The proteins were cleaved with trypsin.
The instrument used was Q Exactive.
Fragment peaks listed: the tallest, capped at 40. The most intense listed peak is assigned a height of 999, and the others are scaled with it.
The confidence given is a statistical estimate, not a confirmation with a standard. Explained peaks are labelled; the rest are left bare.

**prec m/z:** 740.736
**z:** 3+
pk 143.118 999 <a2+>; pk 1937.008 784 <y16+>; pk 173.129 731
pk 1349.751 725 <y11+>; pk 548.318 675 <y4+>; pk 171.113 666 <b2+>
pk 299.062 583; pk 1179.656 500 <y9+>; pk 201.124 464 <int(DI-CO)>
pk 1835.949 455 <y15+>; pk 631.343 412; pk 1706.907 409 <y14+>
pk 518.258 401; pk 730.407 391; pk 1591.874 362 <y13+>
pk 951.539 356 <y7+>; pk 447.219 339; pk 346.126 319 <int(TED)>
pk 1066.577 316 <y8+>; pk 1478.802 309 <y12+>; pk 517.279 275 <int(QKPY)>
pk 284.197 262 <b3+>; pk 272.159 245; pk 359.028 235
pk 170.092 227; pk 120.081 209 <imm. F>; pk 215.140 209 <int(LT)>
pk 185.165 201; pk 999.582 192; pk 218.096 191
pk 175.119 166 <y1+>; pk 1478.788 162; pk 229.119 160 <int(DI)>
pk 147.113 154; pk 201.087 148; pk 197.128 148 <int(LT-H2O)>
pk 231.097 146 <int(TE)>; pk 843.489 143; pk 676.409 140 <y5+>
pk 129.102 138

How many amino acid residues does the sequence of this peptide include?
Residue count: 19.

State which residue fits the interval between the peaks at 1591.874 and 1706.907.
Gap of 115.033 observed, consistent with residue mass 115.027 for aspartate (D).

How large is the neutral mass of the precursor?
Evaluating 3 × (m/z − 1.00728) gives 2219.186 Da.

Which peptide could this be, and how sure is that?
GLLTEDIEGILDFQKPYLR (very strong)